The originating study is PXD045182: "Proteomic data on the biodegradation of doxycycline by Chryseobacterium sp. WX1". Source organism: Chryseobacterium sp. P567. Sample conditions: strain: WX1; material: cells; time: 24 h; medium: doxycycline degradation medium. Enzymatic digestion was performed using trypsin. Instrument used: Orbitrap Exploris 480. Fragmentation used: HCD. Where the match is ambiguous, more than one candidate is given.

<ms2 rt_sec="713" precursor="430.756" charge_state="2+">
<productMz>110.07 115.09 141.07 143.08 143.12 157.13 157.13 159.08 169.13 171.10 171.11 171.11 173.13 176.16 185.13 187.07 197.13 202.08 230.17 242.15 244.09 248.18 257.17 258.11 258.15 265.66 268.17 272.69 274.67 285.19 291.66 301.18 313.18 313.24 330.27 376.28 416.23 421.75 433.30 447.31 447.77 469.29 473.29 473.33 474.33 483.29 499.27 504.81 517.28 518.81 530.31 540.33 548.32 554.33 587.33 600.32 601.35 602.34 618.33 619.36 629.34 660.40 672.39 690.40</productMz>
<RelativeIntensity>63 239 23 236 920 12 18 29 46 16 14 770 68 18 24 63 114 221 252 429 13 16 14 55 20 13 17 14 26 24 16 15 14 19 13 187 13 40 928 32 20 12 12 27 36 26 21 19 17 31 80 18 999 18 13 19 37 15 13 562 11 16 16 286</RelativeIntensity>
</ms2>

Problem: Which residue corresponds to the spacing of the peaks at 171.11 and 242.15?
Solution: The gap equals 71.04 and corresponds to alanine (A), which has a residue mass of 71.04.

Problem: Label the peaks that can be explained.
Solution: y1 +K(tmt) = 376.28; y2 +G = 433.30; y3 +D = 548.32; y4 +A = 619.36; y5 +A = 690.40; b2 +GL = 171.11; b3 +A = 242.15; b4 +A = 313.18; y3-H2O = 530.31; y4-H2O = 601.35; y4-NH3 = 602.34; y4-H2O++ = 301.18; y5-H2O = 672.39; a2 = 143.12; a4 = 285.19; parent-H2O++ = 421.75; int. AA-CO = 115.09; int. AA = 143.08; int. LA-CO = 157.13; int. AD-CO = 159.08; int. LA = 185.13; int. AD = 187.07; int. ADG = 244.09; int. AAD = 258.11; cleaved tag = 230.17

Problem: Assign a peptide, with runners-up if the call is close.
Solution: GLAADGK(tmt)
Certainty: highly likely

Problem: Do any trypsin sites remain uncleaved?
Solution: No.

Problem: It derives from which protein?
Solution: Tetratricopeptide repeat protein (EG352_12675, A0AAD0YXG3, Chryseobacterium indologenes), residues 87 to 93; number of other genes with the same peptide: 4.